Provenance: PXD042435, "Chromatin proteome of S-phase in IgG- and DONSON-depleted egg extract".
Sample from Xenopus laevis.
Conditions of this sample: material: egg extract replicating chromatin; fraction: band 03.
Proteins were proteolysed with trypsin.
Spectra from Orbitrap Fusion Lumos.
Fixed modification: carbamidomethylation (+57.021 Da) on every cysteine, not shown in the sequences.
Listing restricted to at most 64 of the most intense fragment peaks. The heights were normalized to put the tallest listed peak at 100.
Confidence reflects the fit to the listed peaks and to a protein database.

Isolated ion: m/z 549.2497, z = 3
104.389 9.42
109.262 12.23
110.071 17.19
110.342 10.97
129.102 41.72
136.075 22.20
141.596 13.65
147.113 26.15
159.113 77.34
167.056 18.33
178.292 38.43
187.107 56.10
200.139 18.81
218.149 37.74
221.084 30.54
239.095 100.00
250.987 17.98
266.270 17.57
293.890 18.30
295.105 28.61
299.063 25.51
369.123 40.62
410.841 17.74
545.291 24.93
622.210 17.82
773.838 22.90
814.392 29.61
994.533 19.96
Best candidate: VSEESHYGPDTPEAK - high, 90%
Theoretical neutral mass: 1644.7267 Da
Explained intensity: 46%
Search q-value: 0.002
Source protein: Nuclear mitotic apparatus protein 1 S homeolog isoform X1 (numa1.S, A0A1L8HBI9)
Protein's organism: Xenopus laevis
Measured neutral mass: 1644.727 Da
Stretches of unproven order: E3-Y7, G8-D10, T11-E13
Ion assignments: 147.11: y1 | 218.15: y2 | 545.29: y5 | 814.39: y8 | 773.84: y14(2+) | 187.11: b2 | 129.10: y1-H2O | 200.14: y2-H2O | 159.11: a2 | 110.07: H immonium | 136.08: Y immonium